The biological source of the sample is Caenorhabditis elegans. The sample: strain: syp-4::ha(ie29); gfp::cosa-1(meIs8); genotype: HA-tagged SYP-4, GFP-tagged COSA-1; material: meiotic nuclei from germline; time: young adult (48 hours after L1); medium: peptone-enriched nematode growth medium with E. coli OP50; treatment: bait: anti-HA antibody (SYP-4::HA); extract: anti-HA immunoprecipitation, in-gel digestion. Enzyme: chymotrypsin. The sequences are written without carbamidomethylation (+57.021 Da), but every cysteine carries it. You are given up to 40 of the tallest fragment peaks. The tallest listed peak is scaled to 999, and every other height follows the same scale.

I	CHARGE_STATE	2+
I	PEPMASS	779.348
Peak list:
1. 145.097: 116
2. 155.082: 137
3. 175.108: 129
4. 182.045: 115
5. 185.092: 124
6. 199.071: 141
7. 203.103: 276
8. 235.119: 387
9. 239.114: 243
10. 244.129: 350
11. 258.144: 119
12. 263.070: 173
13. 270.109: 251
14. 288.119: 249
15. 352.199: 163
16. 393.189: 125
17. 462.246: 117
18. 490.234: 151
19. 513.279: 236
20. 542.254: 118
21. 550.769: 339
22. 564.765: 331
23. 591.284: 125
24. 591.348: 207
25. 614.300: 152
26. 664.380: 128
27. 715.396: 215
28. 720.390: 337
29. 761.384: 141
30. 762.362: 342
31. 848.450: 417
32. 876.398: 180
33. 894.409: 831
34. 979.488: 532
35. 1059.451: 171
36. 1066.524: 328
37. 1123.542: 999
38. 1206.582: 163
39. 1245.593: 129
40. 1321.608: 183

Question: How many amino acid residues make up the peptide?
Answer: 14 residues long.

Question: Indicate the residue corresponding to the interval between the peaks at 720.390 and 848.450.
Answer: Difference 128.060, in line with glutamine (Q) (residue mass 128.059).

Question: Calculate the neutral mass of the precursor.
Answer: 1556.681 Da, i.e. (m/z − 1.00728) × 2.

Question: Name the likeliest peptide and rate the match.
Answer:
1. ATDM[+15.9949]GSMQERITTT (99%)

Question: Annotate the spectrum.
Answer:
m/z 1123.54: y10
m/z 979.49: y8
m/z 848.45: y7
m/z 720.39: y6
m/z 1066.52: y9
m/z 203.10: y2-H2O
m/z 270.11: b3-H2O
m/z 288.12: b3
m/z 591.35: y5
m/z 1321.61: y12-CH4SO
m/z 1059.45: b10-CH4SO
m/z 1206.58: y11-CH4SO
m/z 155.08: b2-H2O
m/z 145.10: a2

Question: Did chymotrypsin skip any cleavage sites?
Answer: None were missed.

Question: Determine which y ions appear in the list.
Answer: y5, y6, y7, y8, y9 and y10.